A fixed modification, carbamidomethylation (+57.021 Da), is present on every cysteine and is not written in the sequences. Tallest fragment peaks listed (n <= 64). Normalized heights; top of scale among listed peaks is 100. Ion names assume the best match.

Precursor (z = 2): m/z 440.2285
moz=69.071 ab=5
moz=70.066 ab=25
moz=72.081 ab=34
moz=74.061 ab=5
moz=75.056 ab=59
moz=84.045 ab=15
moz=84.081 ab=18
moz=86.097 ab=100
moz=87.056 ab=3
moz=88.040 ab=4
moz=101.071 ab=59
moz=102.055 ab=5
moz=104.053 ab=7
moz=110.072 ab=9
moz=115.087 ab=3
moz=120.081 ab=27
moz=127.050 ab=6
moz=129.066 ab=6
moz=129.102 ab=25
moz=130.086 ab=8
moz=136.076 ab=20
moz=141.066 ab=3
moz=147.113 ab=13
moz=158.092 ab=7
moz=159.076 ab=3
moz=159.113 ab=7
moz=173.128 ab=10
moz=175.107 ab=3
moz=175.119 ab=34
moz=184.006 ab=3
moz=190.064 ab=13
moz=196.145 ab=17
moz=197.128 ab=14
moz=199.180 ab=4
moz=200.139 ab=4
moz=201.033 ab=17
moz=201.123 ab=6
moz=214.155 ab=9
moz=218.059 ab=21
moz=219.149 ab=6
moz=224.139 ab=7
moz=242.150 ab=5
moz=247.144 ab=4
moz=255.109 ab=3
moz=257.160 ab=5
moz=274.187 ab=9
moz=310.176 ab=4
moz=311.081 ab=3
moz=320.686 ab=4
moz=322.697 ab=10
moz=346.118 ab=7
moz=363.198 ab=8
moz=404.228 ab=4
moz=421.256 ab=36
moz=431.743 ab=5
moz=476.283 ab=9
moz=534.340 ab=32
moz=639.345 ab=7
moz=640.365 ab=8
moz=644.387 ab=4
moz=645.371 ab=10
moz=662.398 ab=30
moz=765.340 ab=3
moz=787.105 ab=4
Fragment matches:
175.119,y1
274.187,y2
421.256,y3
534.340,y4
662.398,y5
218.059,b2
346.118,b3
158.092,y1-NH3
257.160,y2-NH3
404.228,y3-NH3
645.371,y5-NH3
190.064,a2
214.155,int QI-CO
219.149,int FV-CO
242.150,int QI
247.144,int FV
72.081,V immonium
84.045,Q-NH3 immonium
86.097,L/I immonium
101.071,Q immonium
120.081,F immonium
ID: GCQIFVR, 0.99
Modifications: only the fixed ones; Elemental formula: C38H62N12O10S; Precursor mass error: -0.9 ppm; Matched intensity: 54%; Cleavages seen: 5 of 6; Neutral mass: 878.442 Da; Order not fixed by the main ion series: G1-C2

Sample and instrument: Taxonomy: Dicentrarchus labrax. Sample details: material: liver; time: 85 days of feeding. Digestion of the proteins employed trypsin. Measurements were performed with Q Exactive as the instrument.